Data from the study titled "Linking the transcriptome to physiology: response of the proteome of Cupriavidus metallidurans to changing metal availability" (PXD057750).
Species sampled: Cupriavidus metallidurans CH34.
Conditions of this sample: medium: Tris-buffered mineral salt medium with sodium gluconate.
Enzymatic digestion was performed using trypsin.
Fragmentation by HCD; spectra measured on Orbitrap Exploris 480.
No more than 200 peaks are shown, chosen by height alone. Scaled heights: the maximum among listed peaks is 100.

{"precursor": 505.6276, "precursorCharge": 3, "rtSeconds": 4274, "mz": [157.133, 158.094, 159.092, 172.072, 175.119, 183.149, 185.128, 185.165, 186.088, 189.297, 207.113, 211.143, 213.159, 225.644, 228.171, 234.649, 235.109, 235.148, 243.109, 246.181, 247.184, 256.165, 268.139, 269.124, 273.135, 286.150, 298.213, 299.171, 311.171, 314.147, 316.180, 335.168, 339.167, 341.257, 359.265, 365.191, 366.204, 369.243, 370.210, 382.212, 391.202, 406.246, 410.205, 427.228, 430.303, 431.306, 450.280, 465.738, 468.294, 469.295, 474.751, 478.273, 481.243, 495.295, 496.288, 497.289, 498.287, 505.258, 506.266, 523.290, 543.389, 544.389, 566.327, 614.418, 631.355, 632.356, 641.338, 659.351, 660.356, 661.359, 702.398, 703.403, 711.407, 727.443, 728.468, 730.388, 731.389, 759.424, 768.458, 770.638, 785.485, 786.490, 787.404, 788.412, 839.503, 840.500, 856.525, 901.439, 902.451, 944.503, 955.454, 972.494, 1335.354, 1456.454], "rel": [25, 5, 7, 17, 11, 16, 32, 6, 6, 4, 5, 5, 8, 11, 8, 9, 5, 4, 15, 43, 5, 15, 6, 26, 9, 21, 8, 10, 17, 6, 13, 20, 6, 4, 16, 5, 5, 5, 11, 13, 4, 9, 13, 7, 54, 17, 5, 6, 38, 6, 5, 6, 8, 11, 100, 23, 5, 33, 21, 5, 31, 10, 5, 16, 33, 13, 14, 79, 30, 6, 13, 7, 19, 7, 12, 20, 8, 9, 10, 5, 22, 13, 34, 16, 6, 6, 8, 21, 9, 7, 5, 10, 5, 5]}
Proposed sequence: ERPIYAGNAIAIVK
Estimated confidence: high, 99%
PTMs: none | Calculated mass: 1513.8617 Da | Precursor error: -0.5 ppm | Cleavages seen: 10 of 13 | Cleavage: one end was not made by the enzyme
Labelled peaks: b4 = 496.288, b5 = 659.351, y4 = 430.303, y2 = 246.181, a4 = 468.294, b7 = 787.404, a5 = 631.355, int(AI) = 185.128, y5 = 543.389, b5 13C = 660.356, b2-NH3 = 269.124, int(AI-CO) = 157.133, b4 13C = 497.289, y8 = 785.485, b2 = 286.150, b6 = 730.388, int(GN) = 172.072, y4 13C = 431.306, int(PI-CO) = 183.149, b7 13C = 788.412, y6 = 614.418, y3 = 359.265, int(AGN) = 243.109, int(AIA) = 256.165, b5-H2O = 641.338, a6 = 702.398, y8 13C = 786.490, a5 13C = 632.356, y7 = 728.468, int(NAIA) = 370.210, y8-NH3 = 768.458, b9 = 972.494, int(NAI) = 299.171, y5 13C = 544.389, y9 = 856.525, y2-H2O = 228.171, int(IAI) = 298.213, b6 13C = 731.389, int(IV) = 213.159, a6 13C = 703.403, int(IV-CO) = 185.165, b4-H2O = 478.273, a4 13C = 469.295, y9-NH3 = 839.503, b5 13C2 = 661.359, int(AGNA) = 314.147, y9-NH3 13C = 840.500, b2-H2O = 268.139, int(NA) = 186.088, int(NA-CO) = 158.094, int(PI) = 211.143, b9-NH3 = 955.454, y2 13C = 247.184, int(YA) = 235.109, b3-H2O = 365.191, int(YA-CO) = 207.113, y3-H2O = 341.257